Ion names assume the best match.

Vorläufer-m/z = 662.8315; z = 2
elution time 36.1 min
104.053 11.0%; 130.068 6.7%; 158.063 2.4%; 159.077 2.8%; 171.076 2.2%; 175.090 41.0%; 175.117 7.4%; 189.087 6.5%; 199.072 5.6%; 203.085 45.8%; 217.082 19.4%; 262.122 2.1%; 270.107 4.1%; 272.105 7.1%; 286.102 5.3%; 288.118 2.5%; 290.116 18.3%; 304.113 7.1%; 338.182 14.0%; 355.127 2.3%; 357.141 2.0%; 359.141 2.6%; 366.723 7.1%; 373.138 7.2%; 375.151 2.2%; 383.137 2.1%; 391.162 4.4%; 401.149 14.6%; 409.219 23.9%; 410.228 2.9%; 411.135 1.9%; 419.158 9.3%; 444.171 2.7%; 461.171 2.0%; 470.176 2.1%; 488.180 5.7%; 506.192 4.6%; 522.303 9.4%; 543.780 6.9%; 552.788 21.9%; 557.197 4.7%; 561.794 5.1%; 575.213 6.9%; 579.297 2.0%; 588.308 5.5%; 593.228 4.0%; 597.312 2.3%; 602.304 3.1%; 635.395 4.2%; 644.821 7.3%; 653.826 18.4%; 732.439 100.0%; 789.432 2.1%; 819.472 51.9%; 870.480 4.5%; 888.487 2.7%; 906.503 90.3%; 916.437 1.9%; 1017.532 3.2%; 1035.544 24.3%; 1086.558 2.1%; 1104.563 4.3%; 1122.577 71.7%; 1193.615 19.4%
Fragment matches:
175.117,y(1)
338.182,y(2)
409.219,y(3)
522.303,y(4)
732.439,y(6)
366.723,y(6)++
819.472,y(7)
906.503,y(8)
1035.544,y(9)
1122.577,y(10)
561.794,y(10)++
1193.615,y(11)
597.312,y(11)++
203.085,b(2)
290.116,b(3)
419.158,b(4)
506.192,b(5)
593.228,b(6)
916.437,b(9)
888.487,y(8)-H2O
1017.532,y(9)-H2O
1104.563,y(10)-H2O
552.788,y(10)-H2O++
588.308,y(11)-H2O++
272.105,b(3)-H2O
401.149,b(4)-H2O
488.180,b(5)-H2O
575.213,b(6)-H2O
175.090,a(2)
262.122,a(3)
391.162,a(4)
653.826,parent-H2O++
159.077,AS internal
189.087,SE-CO internal
199.072,SE-H2O internal
217.082,SE internal
270.107,ASE-H2O internal
286.102,SES-H2O internal
288.118,ASE internal
304.113,SES internal
375.151,ASES internal
104.053,M immonium
Best match: MASESSPLLAYR (confidence 0.99)
Elemental formula: C57H93N15O19S; Calculated monoisotopic mass: 1323.6493 Da; Matched intensity: 90%; Bonds covered: 10 of 11; Neutral mass: 1323.648 Da; Order taken from the database: P7-L8

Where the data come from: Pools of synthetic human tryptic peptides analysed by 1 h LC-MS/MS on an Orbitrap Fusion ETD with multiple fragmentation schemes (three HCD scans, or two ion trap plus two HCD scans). Sample conditions: run type: standard. MS2 fragmentation method: HCD. The sample consists of synthetic peptides.